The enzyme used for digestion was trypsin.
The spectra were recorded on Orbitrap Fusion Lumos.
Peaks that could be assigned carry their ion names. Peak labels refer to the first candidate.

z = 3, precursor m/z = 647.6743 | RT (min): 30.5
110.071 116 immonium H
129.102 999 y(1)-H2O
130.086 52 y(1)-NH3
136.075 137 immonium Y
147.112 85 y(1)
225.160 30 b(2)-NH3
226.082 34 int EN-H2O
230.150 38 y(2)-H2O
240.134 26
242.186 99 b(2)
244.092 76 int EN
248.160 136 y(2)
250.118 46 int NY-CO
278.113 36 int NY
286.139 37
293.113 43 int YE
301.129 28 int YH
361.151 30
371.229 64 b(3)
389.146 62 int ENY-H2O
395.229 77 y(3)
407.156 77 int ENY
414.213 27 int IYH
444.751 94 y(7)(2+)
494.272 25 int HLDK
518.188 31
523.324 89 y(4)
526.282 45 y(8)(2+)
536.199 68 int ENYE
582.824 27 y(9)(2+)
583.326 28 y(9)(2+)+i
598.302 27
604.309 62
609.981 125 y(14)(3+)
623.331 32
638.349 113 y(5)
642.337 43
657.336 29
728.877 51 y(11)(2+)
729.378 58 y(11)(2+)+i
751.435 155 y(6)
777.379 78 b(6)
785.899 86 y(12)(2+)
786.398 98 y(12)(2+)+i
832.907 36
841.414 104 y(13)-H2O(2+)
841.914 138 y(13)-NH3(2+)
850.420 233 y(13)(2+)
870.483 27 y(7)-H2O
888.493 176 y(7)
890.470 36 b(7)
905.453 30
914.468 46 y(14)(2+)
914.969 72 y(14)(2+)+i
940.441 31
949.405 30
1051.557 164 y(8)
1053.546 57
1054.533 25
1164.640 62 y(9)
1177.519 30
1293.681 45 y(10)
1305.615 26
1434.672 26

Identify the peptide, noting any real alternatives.
LKENYEIYHLDKFTK
Confidence: very strong